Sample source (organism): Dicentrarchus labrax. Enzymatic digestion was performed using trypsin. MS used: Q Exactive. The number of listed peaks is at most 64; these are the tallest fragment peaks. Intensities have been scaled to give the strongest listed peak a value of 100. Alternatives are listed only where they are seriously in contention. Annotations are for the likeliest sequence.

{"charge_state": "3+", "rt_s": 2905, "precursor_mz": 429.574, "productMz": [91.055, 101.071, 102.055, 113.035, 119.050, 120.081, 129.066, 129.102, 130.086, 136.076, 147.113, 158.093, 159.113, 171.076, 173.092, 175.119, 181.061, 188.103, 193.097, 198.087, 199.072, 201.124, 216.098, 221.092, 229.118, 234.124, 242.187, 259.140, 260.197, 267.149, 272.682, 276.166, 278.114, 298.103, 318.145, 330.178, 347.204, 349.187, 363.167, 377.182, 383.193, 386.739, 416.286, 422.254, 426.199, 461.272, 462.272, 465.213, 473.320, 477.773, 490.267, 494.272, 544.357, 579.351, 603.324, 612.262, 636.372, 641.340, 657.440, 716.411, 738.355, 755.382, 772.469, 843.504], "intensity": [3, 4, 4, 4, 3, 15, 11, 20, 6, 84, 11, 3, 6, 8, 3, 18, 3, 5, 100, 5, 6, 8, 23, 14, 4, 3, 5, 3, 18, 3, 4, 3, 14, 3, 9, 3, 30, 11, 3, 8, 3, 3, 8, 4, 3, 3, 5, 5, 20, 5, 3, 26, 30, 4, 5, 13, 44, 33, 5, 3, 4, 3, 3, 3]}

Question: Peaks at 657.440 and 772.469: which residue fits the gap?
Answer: Here the gap is 115.029, a match for aspartate (D) with its residue mass of 115.027.

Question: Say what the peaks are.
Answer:
- 101.071: a1
- 102.055: imm(E)
- 158.093: y1-NH3
- 175.119: y1
- 188.103: a2
- 198.087: b2-H2O
- 199.072: b2-NH3
- 216.098: b2
- 272.682: y5(2+)
- 386.739: y7(2+)
- 422.254: y8(2+)
- 426.199: b4-H2O
- 473.320: y4
- 477.773: y9-H2O(2+)
- 544.357: y5
- 612.262: b6-H2O
- 657.440: y6
- 772.469: y7
- 843.504: y8

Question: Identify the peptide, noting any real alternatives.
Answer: QSVEADIAGLKR - confident, 99%

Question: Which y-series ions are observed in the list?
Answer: y1, y4, y5, y6, y7 and y8.

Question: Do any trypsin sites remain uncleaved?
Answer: It contains 1, located after K11.

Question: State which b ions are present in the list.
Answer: b2.

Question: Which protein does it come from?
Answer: Keratin 15 (krt15, A0A8C4IKQ3), residues 203 to 214.